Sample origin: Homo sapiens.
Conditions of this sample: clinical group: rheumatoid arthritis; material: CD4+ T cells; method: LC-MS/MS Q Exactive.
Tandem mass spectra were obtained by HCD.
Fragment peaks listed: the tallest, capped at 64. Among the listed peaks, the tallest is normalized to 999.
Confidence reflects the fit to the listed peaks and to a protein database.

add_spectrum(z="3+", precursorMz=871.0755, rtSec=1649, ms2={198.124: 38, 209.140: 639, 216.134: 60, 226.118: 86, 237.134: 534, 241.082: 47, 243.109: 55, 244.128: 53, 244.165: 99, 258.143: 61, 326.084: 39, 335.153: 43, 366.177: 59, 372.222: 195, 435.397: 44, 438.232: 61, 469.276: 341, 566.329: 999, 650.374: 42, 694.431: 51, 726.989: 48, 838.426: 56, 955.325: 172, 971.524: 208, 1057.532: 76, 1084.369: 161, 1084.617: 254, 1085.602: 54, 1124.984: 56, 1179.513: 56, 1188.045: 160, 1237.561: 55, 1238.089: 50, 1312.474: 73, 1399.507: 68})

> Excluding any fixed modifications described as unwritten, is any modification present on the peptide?
Nope.

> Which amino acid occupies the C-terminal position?
K = lysine.

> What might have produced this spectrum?
1. HVEEDDDDELDSKLNYKPPPQK	0.99

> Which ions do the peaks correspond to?
| m/z | ion |
|---|---|
| 566.329 | y5 |
| 209.140 | a2 |
| 237.134 | b2 |
| 469.276 | y4 |
| 1084.617 | y9 |
| 971.524 | y8 |
| 372.222 | y3 |
| 955.325 | b8 |
| 1084.369 | b9 |
| 1188.045 | y20 2+ |
| 226.118 | PQ internal |
| 1312.474 | b11 |
| 1399.507 | b12 |
| 258.143 | y2-NH3 |
| 216.134 | SK internal |
| 366.177 | b3 |
| 694.431 | y6 |
| 650.374 | y11 2+ |
| 198.124 | PQ-CO internal |

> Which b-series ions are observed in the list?
b2, b3, b8, b9, b11 and b12.

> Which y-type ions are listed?
y3, y4, y5, y6, y8, y9, y11 and y20.